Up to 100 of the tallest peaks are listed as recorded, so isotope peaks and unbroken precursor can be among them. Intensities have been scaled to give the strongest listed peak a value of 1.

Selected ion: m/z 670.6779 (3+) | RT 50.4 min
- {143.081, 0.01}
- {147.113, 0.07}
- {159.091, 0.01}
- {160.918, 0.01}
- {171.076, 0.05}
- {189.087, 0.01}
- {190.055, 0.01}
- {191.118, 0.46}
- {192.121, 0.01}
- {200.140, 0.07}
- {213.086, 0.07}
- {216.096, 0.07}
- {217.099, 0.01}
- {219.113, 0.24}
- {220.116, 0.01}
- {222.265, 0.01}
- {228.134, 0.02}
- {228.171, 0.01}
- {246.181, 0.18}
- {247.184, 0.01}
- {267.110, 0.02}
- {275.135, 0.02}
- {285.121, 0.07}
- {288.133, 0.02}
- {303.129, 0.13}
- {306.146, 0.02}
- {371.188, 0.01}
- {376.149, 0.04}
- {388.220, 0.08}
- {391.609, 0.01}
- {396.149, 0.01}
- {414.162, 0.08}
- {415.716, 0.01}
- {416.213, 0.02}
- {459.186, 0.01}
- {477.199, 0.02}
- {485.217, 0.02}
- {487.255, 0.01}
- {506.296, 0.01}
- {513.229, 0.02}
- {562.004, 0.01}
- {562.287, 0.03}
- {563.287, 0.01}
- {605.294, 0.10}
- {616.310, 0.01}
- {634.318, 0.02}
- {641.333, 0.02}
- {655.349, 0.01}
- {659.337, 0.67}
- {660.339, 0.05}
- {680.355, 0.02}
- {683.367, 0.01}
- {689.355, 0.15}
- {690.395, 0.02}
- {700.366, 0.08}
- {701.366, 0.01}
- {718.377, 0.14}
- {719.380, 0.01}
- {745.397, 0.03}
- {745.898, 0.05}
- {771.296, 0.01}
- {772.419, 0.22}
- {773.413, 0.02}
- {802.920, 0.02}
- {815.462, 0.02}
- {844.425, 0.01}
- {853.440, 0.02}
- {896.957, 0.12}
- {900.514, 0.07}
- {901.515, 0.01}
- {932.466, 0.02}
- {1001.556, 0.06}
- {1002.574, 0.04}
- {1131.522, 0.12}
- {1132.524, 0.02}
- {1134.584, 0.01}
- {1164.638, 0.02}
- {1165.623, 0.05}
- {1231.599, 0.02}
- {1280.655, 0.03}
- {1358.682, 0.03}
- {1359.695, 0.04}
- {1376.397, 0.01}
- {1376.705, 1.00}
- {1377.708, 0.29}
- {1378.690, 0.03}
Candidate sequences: {"FASTNIPDYTKLPGSGDVK": "very high, 99%"}
Modifications: none; Monoisotopic mass: 2009.0106 Da; Precursor mass error: +0.6 ppm; Bond coverage: 11 of 18; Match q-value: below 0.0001; Protein match: Dolichyl-diphosphooligosaccharide--protein glycosyltransferase subunit 1 (SMACR_05819, A0A8S8ZKJ2); Position in protein: 195-213; Species: Sordaria macrospora; Precursor neutral mass: 2009.012 Da
Peak annotations: y1 at 147.113; int ST-H2O at 171.076; int ST at 189.087; a2 at 191.118; a2 isotope at 192.121; int NI-CO at 200.140; int PD at 213.086; int TN at 216.096; int TN isotope at 217.099; b2 at 219.113; b2 isotope at 220.116; int NI at 228.134; y2-H2O at 228.171; y2 at 246.181; y2 isotope at 247.184; int STN-H2O at 285.121; b3-H2O at 288.133; int STN at 303.129; b3 at 306.146; int PDY at 376.149; int PGSGD at 414.162; int STNI at 416.213; int PDYT at 477.199; y5-H2O at 487.255; int YTKL at 506.296; int PGSGDV at 513.229; y6 at 562.287; y6 isotope at 563.287; int PDYTK at 605.294; b6-H2O at 616.310; b6 at 634.318; y7 at 659.337; y7 isotope at 660.339; int PDYTKL at 718.377; int PDYTKL isotope at 719.380; y14 2+ at 745.397; y8 at 772.419; y16-NH3 2+ at 844.425; y9 at 900.514; y9 isotope at 901.515; b18 2+ at 932.466; y10 at 1001.556; y13-H2O at 1358.682; y13-H2O isotope at 1359.695; y13 at 1376.705; y13 isotope at 1377.708

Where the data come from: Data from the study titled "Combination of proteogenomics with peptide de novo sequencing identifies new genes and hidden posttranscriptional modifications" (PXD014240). Taxonomy: Sordaria macrospora. Conditions of this sample: strain: R19027 (wild type); genotype: wild type; genome: PRJNA391581; material: mycelium; time: 7 days; medium: BMM liquid medium; method: trypsin digestion, pH 8. Proteolysis was carried out with trypsin.